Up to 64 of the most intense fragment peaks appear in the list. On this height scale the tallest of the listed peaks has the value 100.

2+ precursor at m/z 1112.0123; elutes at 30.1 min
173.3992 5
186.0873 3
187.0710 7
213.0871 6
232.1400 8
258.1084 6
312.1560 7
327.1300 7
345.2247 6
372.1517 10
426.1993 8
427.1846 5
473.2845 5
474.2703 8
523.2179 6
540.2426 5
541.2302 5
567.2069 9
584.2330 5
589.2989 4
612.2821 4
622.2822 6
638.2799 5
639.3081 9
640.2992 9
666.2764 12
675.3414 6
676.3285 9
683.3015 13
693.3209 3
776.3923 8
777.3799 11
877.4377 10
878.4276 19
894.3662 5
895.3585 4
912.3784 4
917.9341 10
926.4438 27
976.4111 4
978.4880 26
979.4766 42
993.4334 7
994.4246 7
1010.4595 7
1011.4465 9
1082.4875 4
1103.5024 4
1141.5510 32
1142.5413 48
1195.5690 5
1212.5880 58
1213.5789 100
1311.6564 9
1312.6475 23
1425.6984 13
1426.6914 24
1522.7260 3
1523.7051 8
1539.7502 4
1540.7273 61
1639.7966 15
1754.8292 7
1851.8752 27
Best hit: ADANPDVN[Deamidated]NVAYTTTSN[Deamidated]QLGR (45%); else ADANPDVN[Deamidated]NVAYTTTSNQ[Deamidated]LGR (30%); else ADANPDVNN[Deamidated]VAYTTTSN[Deamidated]QLGR (10%); else ADANPDVNN[Deamidated]VAYTTTSNQ[Deamidated]LGR (5%)
Source protein: cytochrome-c oxidase (ctaC2, A0A0D8FR91) | Position in protein: 208-228 | Taxon: Ferrimicrobium acidiphilum | Neutral mass: 2222.010 Da
Ions assigned for the first candidate: 1540.7273 y14+, 1212.5880 y11+, 1141.5510 y10+, 1851.8752 y17+, 926.4438 y17++, 978.4880 y9+, 1639.7966 y15+, 1425.6984 y13+, 683.3015 b7+, 666.2764 b7-NH3+, 372.1517 b4+, 877.4377 y8+, 917.9341 y17-NH3++, 567.2069 b6-NH3+, 1011.4465 b10+, 1311.6564 y12+, 640.2992 int(PDVN[Deamidated]NV), 426.1993 int(NPDV), 776.3923 y7+, 232.1400 y2+, 1523.7051 y14-NH3+, 993.4334 b10-H2O+, 1754.8292 y16+, 187.0710 b2+, 312.1560 int(PDV), 327.1300 int(NPD), 1010.4595 y19-NH3++, 213.0871 int(PD), 258.1084 b3+, 675.3414 y6+, 345.2247 y3+, 584.2330 b6+, 427.1846 int(PDVN[Deamidated]), 541.2302 int(PDVN[Deamidated]N), 473.2845 y4+, 1195.5690 y11-NH3+, 894.3662 b9-H2O+, 912.3784 b9+, 1103.5024 p-NH3++, 186.0873 int(AN), 1522.7260 y14-H2O+

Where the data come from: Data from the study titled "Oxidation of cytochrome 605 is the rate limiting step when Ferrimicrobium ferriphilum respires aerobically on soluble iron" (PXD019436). This one is from Ferrimicrobium acidiphilum DSM 19497. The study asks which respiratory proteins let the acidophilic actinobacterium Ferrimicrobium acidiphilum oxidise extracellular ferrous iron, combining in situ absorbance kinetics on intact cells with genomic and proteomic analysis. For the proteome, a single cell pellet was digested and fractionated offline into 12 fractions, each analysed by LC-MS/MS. Sample conditions: run type: fraction series; strain: DSM 19497; material: cells; fraction: basic reverse phase fraction 04. Peptides were generated by digestion with trypsin. Instrument = Orbitrap Fusion; fragmentation = HCD.